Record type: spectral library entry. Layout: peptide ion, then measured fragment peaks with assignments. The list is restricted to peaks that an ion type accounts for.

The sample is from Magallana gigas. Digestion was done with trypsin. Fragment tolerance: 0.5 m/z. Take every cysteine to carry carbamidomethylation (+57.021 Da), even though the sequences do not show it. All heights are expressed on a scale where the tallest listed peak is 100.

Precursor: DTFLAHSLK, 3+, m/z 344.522
189.1 10 a2
217.2 15 b2
278.4 7 y5^2
334.9 26 y6^2
338.6 38 precursor-H2O^3
408.4 100 y7^2
458.7 8 y8^2
555.3 1 y5
Chance of being right: 0.98

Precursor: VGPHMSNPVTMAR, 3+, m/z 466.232
328.9 9 y6-H2O^2
337.9 22 y6^2
377.2 11 y3
410.9 62 b8^2
478.3 100 y4
479.3 18 y4+i
510.8 12 b10^2
559.3 13 y5-H2O
577.6 13 y5
591.5 8 b6-H2O
723.4 17 b7
Chance of being right: 0.99

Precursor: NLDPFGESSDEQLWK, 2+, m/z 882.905
703.5 7 y5
712.1 100 y12^2
769.6 50 y13^2
773.4 19 b7
774.5 8 b7+i
818.5 8 y6
860.4 6 b8
874.0 21 precursor-H2O^2
905.5 8 y7
992.4 25 y8
993.6 14 y8+i
1178.6 9 y10
1179.5 7 y10+i
1422.7 41 y12
1423.7 31 y12+i
1537.7 10 y13
1538.8 9 y13+i
1618.8 8 b14
Chance of being right: 0.99

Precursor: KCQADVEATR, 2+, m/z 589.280
272.2 14 b2-NH3
289.2 23 b2
347.2 30 y3
476.3 24 y4
516.4 42 y9-H2O^2
525.3 100 y9^2
575.3 75 y5
576.3 16 y5+i
580.0 95 precursor-H2O^2
603.2 30 b5
690.4 27 y6
761.4 63 y7
762.4 26 y7+i
831.4 14 b7
872.4 14 y8-NH3
889.4 74 y8
890.5 33 y8+i
1049.4 96 y9
1050.4 50 y9+i
Chance of being right: 0.90

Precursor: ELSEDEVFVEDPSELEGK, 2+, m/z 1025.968
446.4 8 y4
556.3 9 b5-H2O
685.3 17 b6-H2O
759.5 59 y7
760.5 19 y7+i
784.4 31 b7-H2O
785.4 10 b7-H2O+i
802.4 22 b7
803.4 9 b7+i
874.4 62 y8
875.5 29 y8+i
905.0 9 y16^2
931.5 20 b8-H2O
932.5 15 b8-H2O+i
949.5 21 b8
950.4 8 b8+i
985.5 7 y9-H2O
1003.5 99 y9
1004.5 43 y9+i
1048.5 21 b9
1102.5 78 y10
1103.6 38 y10+i
1159.6 11 b10-H2O
1177.6 20 b10
1178.6 12 b10+i
1249.6 100 y11
1250.6 65 y11+i
1292.6 18 b11
1293.6 15 b11+i
1348.7 18 y12
1349.7 10 y12+i
1477.7 8 y13
1605.8 7 b14
Chance of being right: 0.99